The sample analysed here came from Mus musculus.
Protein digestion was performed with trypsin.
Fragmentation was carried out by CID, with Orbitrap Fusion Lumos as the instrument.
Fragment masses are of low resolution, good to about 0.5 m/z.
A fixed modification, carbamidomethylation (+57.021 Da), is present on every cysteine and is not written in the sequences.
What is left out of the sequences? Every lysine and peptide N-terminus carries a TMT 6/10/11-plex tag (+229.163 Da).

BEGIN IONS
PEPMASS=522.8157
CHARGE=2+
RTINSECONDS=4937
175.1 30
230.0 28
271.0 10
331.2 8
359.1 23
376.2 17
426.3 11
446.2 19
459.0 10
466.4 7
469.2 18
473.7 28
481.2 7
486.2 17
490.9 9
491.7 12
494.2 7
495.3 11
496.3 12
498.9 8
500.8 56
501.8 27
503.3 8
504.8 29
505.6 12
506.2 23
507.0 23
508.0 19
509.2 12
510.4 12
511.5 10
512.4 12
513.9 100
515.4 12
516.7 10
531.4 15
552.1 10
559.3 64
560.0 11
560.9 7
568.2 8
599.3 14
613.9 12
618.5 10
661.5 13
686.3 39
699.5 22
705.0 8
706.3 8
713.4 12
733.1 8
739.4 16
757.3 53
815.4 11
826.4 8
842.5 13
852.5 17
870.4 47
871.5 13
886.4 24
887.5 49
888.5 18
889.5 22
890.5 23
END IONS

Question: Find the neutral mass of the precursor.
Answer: 1043.617 Da [(m/z − 1.00728) × 2].

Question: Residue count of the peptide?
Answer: Length: 7 residues.

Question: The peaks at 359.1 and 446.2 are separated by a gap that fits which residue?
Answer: The distance between the peaks is 87.1, which fits the residue mass of serine (S), 87.0.

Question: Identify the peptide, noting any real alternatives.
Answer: ESLPTLR
Probability: 0.90

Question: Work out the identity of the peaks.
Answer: 175.1: y1 | 331.2: a1 | 359.1: b1 | 446.2: b2 | 469.2: y4-NH3 | 486.2: y4 | 513.9: precursor-H2O++ | 559.3: b3 | 599.3: y5 | 686.3: y6 | 739.4: b5-H2O | 757.3: b5 | 852.5: b6-H2O | 870.4: b6 | 871.5: b6 13C

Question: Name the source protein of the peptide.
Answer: Dynamin-2 (Dnm2, P39054), residues 291 to 297.

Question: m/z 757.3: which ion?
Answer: m/z 757.3: b5, the first 5 residues (ESLPT), charge 1+.

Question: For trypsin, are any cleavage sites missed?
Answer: None were missed.

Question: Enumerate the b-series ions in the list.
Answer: b1, b2, b3, b5 and b6.